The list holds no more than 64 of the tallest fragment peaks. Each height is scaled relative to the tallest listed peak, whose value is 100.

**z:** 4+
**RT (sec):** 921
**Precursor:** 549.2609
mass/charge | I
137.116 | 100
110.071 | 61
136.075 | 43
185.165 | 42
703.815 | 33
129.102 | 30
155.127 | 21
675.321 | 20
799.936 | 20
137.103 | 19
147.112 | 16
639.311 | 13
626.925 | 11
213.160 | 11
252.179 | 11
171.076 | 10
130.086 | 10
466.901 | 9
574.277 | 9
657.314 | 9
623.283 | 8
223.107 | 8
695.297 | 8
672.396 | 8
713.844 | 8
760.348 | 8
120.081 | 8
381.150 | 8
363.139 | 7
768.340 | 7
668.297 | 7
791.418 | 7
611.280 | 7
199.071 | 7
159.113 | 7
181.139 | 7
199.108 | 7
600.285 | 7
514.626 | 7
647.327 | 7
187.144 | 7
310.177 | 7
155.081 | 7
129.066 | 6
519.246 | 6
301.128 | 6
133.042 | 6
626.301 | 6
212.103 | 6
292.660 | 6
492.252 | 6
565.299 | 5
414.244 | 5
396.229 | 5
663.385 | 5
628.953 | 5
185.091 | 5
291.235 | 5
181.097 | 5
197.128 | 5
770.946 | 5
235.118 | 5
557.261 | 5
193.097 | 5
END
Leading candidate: GRISC[Carbamidomethyl]TIANRC[Carbamidomethyl]HEGGQSYK, probability 99%
Modified residues: carbamidomethylation on C5 and carbamidomethylation on C11
Elemental formula: C88H144N32O30S2
Theoretical neutral mass: 2193.0168 Da
Error: -1.0 ppm
Protein match: Fibronectin (FN1, P02751)
Neutral mass: 2193.014 Da
Residues the ladder does not order: G1-I3, C11-H12
Peak annotations:
110.071 → immonium H
136.075 → immonium Y
703.815 → y12^2
129.102 → y1-H2O
675.321 → b6
147.112 → y1
639.311 → y6
130.086 → y1-NH3
574.277 → b5
657.314 → b6-H2O
623.283 → y16^3
695.297 → y12-NH3^2
713.844 → b12^2
760.348 → y13^2
381.150 → HEGG internal
668.297 → y11^2
611.280 → y10^2
199.108 → y3^2
647.327 → a6
310.177 → y2
519.246 → b13^3
133.042 → immonium C(cam)
565.299 → b10^2
414.244 → b4
628.953 → b17^3
557.261 → b15^3

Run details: The sample was obtained from Homo sapiens. Recorded for this sample: material: primary proximal tubular epithelial cells; method: SILAC spike-in (heavy reference), Q Exactive. Fragmented using HCD.